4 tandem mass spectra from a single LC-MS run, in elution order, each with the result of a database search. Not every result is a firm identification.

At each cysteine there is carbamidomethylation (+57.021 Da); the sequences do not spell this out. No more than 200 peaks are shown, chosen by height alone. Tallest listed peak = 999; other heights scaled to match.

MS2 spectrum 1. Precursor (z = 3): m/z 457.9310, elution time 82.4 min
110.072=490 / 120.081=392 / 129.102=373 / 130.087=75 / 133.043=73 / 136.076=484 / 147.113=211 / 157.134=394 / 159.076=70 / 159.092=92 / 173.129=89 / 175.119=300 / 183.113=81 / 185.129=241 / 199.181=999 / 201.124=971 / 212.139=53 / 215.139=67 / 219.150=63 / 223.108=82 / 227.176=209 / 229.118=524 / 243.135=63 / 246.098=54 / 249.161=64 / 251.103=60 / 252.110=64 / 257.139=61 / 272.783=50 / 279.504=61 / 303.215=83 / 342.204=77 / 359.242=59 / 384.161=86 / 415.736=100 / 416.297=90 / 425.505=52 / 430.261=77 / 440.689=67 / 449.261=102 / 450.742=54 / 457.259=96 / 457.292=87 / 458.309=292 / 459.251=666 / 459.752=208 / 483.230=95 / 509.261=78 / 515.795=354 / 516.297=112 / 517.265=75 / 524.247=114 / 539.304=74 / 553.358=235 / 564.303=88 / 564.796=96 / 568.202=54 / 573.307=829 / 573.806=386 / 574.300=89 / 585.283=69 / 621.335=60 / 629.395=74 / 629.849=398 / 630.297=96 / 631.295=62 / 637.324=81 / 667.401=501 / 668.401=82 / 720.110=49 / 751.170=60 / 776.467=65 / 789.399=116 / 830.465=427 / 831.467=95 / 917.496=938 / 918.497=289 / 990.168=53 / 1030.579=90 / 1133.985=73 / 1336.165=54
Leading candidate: LLDLSYNHLRK - very strong
Matched intensity: 65% | Bond coverage: 10 of 10 | Residues whose order the peaks leave open: none
Labelled peaks: 147.11 -> y1, 303.22 -> y2, 416.30 -> y3, 553.36 -> y4, 667.40 -> y5, 830.47 -> y6, 415.74 -> y6++, 917.50 -> y7, 1030.58 -> y8, 515.80 -> y8++, 573.31 -> y9++, 629.85 -> y10++, 227.18 -> b2, 342.20 -> b3, 129.10 -> y1-H2O, 130.09 -> y1-NH3, 450.74 -> y7-NH3++, 564.30 -> y9-H2O++, 564.80 -> y9-NH3++, 621.34 -> y10-NH3++, 199.18 -> a2, 173.13 -> internal LS-CO, 183.11 -> internal LS-H2O, 201.12 -> internal LS, 223.11 -> internal SY-CO, 229.12 -> internal LD, 251.10 -> internal SY, 252.11 -> internal NH, 110.07 -> immonium H, 136.08 -> immonium Y, 516.30 -> y8++ isotope, 573.81 -> y9++ isotope, 668.40 -> y5 isotope, 831.47 -> y6 isotope, 918.50 -> y7 isotope

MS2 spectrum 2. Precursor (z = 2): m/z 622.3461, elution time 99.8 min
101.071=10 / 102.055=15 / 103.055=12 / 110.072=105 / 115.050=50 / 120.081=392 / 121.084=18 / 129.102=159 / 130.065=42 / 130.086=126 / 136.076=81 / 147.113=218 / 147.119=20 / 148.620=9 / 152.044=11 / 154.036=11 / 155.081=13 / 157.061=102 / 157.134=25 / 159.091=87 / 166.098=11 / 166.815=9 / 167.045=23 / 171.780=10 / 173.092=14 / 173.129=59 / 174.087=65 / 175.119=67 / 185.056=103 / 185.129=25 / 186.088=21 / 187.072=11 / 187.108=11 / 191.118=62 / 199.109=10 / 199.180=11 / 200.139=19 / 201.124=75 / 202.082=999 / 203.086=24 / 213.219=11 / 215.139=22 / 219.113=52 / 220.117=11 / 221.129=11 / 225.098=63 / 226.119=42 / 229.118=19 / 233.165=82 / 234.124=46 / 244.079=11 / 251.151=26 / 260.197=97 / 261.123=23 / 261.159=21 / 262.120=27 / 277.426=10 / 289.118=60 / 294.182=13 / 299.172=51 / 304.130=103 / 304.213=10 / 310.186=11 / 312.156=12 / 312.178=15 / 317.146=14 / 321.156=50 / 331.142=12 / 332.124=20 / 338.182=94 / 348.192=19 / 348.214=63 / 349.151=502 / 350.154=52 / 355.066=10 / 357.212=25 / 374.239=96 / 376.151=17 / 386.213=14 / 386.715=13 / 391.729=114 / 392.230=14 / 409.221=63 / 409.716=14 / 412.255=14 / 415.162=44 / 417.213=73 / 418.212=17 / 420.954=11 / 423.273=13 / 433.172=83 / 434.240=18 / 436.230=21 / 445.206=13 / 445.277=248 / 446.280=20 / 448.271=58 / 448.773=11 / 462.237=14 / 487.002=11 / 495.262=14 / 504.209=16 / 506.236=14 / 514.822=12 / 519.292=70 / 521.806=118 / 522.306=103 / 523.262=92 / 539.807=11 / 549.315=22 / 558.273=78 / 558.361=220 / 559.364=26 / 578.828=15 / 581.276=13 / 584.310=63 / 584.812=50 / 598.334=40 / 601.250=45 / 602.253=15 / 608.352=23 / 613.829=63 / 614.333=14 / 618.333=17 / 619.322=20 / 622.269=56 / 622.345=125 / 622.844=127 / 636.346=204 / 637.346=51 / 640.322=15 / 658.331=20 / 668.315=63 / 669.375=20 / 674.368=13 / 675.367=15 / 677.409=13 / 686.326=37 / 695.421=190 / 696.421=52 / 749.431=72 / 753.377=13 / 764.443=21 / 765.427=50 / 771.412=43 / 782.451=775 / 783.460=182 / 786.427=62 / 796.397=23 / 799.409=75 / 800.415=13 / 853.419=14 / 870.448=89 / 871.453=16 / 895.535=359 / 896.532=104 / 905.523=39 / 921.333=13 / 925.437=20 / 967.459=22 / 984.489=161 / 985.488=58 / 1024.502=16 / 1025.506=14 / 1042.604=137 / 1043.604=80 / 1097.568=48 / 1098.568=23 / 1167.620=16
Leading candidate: SNFISHLANIK - very strong
Matched intensity: 74% | Bond coverage: 10 of 10 | Residues whose order the peaks leave open: none
Labelled peaks: 147.11 -> y1, 260.20 -> y2, 374.24 -> y3, 445.28 -> y4, 558.36 -> y5, 695.42 -> y6, 348.21 -> y6++, 782.45 -> y7, 391.73 -> y7++, 895.54 -> y8, 448.27 -> y8++, 1042.60 -> y9, 521.81 -> y9++, 578.83 -> y10++, 202.08 -> b2, 349.15 -> b3, 462.24 -> b4, 686.33 -> b6, 799.41 -> b7, 870.45 -> b8, 984.49 -> b9, 1097.57 -> b10, 129.10 -> y1-H2O, 130.09 -> y1-NH3, 357.21 -> y3-NH3, 764.44 -> y7-H2O, 765.43 -> y7-NH3, 185.06 -> b2-NH3, 331.14 -> b3-H2O, 332.12 -> b3-NH3, 445.21 -> b4-NH3, 668.32 -> b6-H2O, 853.42 -> b8-NH3, 967.46 -> b9-NH3, 174.09 -> a2, 321.16 -> a3, 434.24 -> a4, 658.33 -> a6, 771.41 -> a7, 613.83 -> p-NH3++, 622.35 -> p++, 157.13 -> internal LA-CO, 173.13 -> internal IS-CO, 185.13 -> internal LA, 186.09 -> internal AN, 201.12 -> internal IS, 225.10 -> internal SH, 233.17 -> internal FI-CO, 234.12 -> internal NF-CO, 251.15 -> internal HL, 261.16 -> internal FI, 262.12 -> internal NF, 299.17 -> internal LAN, 338.18 -> internal ISH, 348.19 -> internal FIS, 409.22 -> internal SHLA, 412.26 -> internal LANI, 436.23 -> internal HLAN, 110.07 -> immonium H, 120.08 -> immonium F, 121.08 -> immonium F isotope, 203.09 -> b2 isotope, 350.15 -> b3 isotope, 392.23 -> y7++ isotope, 446.28 -> y4 isotope, 448.77 -> y8++ isotope, 522.31 -> y9++ isotope, 559.36 -> y5 isotope, 614.33 -> p-NH3++ isotope, 622.84 -> p++ isotope, 696.42 -> y6 isotope, 783.46 -> y7 isotope, 800.42 -> b7 isotope, 871.45 -> b8 isotope, 896.53 -> y8 isotope, 985.49 -> b9 isotope, 1043.60 -> y9 isotope, 1098.57 -> b10 isotope

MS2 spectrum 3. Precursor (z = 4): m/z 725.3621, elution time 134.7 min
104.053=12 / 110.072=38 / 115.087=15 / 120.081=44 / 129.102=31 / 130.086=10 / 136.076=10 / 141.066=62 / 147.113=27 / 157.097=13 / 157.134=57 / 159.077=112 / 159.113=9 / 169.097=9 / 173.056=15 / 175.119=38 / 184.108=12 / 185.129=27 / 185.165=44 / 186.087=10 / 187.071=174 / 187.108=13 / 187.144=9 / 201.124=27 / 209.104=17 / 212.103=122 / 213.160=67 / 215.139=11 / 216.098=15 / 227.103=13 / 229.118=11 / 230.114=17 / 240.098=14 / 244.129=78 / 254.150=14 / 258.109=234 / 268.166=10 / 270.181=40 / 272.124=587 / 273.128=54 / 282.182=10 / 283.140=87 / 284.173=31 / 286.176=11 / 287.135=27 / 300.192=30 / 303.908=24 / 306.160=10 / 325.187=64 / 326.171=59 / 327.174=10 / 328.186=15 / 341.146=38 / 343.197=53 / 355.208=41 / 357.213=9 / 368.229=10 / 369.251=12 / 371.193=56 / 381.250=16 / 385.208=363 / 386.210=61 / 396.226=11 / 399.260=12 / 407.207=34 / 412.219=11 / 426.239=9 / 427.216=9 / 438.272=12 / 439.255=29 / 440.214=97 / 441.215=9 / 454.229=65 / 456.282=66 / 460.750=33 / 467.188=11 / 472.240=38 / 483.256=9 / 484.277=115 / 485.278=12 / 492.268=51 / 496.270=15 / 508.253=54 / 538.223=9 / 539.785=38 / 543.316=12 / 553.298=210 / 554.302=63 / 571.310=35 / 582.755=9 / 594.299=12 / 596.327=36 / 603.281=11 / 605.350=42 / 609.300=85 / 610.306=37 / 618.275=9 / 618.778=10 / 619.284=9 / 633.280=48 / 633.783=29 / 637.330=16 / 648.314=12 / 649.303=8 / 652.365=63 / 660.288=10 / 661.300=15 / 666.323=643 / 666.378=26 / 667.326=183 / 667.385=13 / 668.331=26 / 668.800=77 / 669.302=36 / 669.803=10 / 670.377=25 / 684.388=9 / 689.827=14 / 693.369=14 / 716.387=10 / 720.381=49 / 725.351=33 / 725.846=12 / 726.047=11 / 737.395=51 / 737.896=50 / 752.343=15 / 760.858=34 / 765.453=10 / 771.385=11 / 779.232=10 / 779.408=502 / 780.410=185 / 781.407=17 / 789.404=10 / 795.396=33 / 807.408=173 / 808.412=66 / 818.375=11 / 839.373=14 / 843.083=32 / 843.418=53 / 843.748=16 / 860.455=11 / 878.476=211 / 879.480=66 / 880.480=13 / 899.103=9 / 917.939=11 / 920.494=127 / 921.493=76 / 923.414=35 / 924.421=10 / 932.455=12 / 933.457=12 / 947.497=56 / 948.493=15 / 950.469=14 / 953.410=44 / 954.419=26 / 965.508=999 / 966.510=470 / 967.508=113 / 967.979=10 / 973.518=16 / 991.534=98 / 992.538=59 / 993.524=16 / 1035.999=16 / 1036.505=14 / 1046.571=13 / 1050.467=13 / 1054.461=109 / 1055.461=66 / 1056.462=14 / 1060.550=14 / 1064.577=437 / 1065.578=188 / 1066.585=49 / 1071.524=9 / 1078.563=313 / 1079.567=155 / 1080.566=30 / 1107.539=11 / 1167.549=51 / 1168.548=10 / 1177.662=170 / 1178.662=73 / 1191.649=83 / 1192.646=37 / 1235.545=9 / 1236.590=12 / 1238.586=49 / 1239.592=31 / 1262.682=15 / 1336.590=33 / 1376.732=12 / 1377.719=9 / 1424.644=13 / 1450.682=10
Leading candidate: ADALTNAVAHVDDMPNALSALSDLHAHK with an M+1 precursor - strong
Matched intensity: 25% | Bond coverage: 22 of 27 | Residues whose order the peaks leave open: A1-D2, A7-V8, H10-V11, D12-M14
Labelled peaks: 147.11 -> y1, 284.17 -> y2, 355.21 -> y3, 492.27 -> y4, 605.35 -> y5, 720.38 -> y6, 807.41 -> y7, 920.49 -> y8, 460.75 -> y8++, 991.53 -> y9, 496.27 -> y9++, 1078.56 -> y10, 539.79 -> y10++, 1191.65 -> y11, 596.33 -> y11++, 1262.68 -> y12, 1376.73 -> y13, 737.40 -> y14++, 917.94 -> y17++, 1036.00 -> y19++, 1071.52 -> y20++, 771.39 -> y22+++, 843.08 -> y24+++, 187.07 -> b2, 258.11 -> b3, 371.19 -> b4, 472.24 -> b5, 1424.64 -> b14, 818.38 -> b16++, 129.10 -> y1-H2O, 130.09 -> y1-NH3, 789.40 -> y7-H2O, 973.52 -> y9-H2O, 1060.55 -> y10-H2O, 240.10 -> b3-H2O, 454.23 -> b5-H2O, 752.34 -> b15-H2O++, 159.08 -> a2, 230.11 -> a3, 343.20 -> a4, 268.17 -> internal ALT-H2O, 283.14 -> internal PNA, 286.18 -> internal ALT, 287.14 -> internal TNA, 396.23 -> internal PNAL, 467.19 -> internal HVDD, 483.26 -> internal PNALS, 104.05 -> immonium M, 110.07 -> immonium H, 737.90 -> y14++ isotope, 808.41 -> y7 isotope, 843.42 -> y24+++ isotope, 843.75 -> y24+++ 2nd isotope, 921.49 -> y8 isotope, 992.54 -> y9 isotope, 1036.51 -> y19++ isotope, 1079.57 -> y10 isotope, 1080.57 -> y10 2nd isotope, 1192.65 -> y11 isotope

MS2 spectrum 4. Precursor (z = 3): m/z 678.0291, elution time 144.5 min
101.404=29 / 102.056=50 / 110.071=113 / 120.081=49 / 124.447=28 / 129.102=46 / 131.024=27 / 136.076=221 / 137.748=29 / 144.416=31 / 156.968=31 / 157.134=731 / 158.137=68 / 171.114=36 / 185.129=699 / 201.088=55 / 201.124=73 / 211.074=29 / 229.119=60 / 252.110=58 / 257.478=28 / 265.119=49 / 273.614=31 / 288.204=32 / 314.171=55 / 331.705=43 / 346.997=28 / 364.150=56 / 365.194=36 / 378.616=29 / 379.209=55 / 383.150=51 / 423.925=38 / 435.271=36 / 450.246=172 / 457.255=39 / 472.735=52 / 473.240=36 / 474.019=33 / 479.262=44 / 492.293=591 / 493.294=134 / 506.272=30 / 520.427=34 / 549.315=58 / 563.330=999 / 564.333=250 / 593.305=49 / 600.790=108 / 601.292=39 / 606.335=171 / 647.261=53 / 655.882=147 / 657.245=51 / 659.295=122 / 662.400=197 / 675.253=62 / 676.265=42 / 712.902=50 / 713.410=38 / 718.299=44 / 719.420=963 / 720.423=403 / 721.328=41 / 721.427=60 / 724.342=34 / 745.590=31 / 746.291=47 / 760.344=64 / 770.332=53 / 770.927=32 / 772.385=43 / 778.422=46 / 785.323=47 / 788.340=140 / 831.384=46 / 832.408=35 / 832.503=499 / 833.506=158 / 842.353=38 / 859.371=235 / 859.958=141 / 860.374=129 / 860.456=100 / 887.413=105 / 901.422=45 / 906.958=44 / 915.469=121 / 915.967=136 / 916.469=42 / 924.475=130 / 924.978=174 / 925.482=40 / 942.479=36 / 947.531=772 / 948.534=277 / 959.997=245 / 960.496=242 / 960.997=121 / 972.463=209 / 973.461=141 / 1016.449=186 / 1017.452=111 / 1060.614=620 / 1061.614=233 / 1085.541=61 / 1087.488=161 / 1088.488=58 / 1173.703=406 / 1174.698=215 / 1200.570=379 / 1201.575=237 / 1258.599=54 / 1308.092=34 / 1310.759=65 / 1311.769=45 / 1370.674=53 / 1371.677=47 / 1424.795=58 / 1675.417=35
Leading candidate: IAEYMNHLIDIGVAGFRL - weak / IAEYMNHLIDIGVAGFRI - weak
Labelled peaks, taking the likeliest candidate: 288.20 -> y2, 435.27 -> y3, 492.29 -> y4, 563.33 -> y5, 662.40 -> y6, 331.71 -> y6++, 719.42 -> y7, 832.50 -> y8, 947.53 -> y9, 1060.61 -> y10, 1173.70 -> y11, 1310.76 -> y12, 655.88 -> y12++, 1424.80 -> y13, 712.90 -> y13++, 778.42 -> y14++, 859.96 -> y15++, 924.48 -> y16++, 960.00 -> y17++, 185.13 -> b2, 314.17 -> b3, 859.37 -> b7, 972.46 -> b8, 1085.54 -> b9, 1200.57 -> b10, 600.79 -> b10++, 1370.67 -> b12, 915.47 -> y16-H2O++, 842.35 -> b7-NH3, 942.48 -> b17-NH3++, 157.13 -> a2, 831.38 -> a7, 171.11 -> internal IG, 201.09 -> internal AE, 201.12 -> internal ID-CO, 229.12 -> internal ID, 252.11 -> internal NH, 364.15 -> internal AEY, 365.19 -> internal NHL, 383.15 -> internal MNH, 479.26 -> internal HLID, 102.06 -> immonium E, 110.07 -> immonium H, 120.08 -> immonium F, 136.08 -> immonium Y, 158.14 -> a2 isotope, 493.29 -> y4 isotope, 564.33 -> y5 isotope, 601.29 -> b10++ isotope, 713.41 -> y13++ isotope, 720.42 -> y7 isotope, 721.43 -> y7 2nd isotope, 833.51 -> y8 isotope, 860.37 -> b7 isotope, 860.46 -> y15++ isotope, 915.97 -> y16-H2O++ isotope, 916.47 -> y16-H2O++ 2nd isotope, 924.98 -> y16++ isotope, 925.48 -> y16++ 2nd isotope, 948.53 -> y9 isotope, 960.50 -> y17++ isotope, 961.00 -> y17++ 2nd isotope, 973.46 -> b8 isotope, 1061.61 -> y10 isotope, 1174.70 -> y11 isotope, 1201.58 -> b10 isotope, 1311.77 -> y12 isotope, 1371.68 -> b12 isotope

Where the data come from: Material from Homo sapiens was analysed. The study compares the metaproteome (human and bacterial proteins) of chewing-stimulated saliva from patients with periodontitis, patients with dental caries and orally healthy individuals, with 10 subjects per group. Each saliva sample was analysed once by shotgun proteomics. The sample: material: stimulated saliva; extract: LysC and trypsin digest; method: nano-LC C18 reversed phase, Q Exactive HF, top12 DDA HCD. The data were collected using HCD fragmentation.